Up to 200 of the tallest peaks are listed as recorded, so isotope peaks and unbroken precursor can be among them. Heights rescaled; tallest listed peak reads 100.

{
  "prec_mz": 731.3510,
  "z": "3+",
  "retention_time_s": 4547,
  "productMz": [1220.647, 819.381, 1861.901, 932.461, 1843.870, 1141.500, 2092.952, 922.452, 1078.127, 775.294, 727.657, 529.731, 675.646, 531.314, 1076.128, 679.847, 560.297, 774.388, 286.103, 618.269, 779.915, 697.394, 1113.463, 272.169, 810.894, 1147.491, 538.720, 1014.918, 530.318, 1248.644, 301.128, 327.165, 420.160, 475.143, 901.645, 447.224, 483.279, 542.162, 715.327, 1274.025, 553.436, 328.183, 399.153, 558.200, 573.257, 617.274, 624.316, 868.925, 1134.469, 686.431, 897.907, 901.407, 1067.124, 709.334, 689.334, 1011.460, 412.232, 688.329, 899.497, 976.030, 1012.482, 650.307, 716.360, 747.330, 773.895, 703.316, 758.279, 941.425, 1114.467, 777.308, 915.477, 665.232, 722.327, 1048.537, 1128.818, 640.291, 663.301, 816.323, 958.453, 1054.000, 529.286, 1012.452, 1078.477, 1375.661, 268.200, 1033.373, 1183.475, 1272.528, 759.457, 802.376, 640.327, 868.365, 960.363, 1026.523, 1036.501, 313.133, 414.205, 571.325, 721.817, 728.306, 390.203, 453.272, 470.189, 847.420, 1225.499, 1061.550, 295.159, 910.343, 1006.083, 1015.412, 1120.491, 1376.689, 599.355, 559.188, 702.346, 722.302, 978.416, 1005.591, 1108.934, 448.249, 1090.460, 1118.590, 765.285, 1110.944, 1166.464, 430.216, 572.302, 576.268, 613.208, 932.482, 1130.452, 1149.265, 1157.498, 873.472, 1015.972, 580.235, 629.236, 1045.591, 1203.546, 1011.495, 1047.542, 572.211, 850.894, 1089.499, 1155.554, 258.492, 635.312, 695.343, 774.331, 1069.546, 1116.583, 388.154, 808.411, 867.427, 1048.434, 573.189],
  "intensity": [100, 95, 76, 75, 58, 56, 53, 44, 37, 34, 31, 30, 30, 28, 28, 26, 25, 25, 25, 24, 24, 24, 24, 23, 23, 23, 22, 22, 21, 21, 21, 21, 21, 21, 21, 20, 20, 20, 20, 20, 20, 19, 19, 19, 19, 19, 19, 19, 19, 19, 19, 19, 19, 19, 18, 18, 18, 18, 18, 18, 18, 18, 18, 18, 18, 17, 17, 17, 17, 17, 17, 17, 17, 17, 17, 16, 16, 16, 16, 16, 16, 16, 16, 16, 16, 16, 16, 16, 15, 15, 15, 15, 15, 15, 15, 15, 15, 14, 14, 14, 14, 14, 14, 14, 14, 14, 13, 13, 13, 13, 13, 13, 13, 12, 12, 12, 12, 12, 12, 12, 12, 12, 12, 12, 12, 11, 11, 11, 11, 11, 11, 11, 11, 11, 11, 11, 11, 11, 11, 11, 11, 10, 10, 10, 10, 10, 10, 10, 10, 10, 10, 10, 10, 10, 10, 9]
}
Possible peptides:
- VAC[+57.0215]QDATAQMALLQ[+0.9840]FMHAGK | probable, 90%
PTMs: carbamidomethylation on C3 and deamidation on Q14
Molecular formula: C93H150N26O29S3
Theoretical neutral mass: 2191.0224 Da
Precursor error: +4.0 ppm
Intensity explained: 21%
Ions assigned: 412.232 y4, 819.381 y7, 932.461 y8, 1116.583 y10, 624.316 y11(2+), 1375.661 y12, 774.388 y14(2+), 867.427 y16(2+), 1861.901 y17, 1011.460 y18(2+), 2092.952 y19, 1147.491 b11, 679.847 y12-NH3(2+), 1843.870 y17-H2O, 922.452 y17-H2O(2+), 313.133 b3-H2O, 728.306 b7-H2O, 1130.452 b11-NH3, 390.203 LQ[+0.9840]F internal

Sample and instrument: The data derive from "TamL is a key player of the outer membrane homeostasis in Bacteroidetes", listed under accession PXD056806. Biological source: Flavobacterium johnsoniae. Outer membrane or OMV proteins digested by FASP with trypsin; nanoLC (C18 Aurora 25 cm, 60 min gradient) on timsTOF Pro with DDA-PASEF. Conditions of this sample: medium: CYE medium. enzyme=trypsin. The instrument used was timsTOF Pro.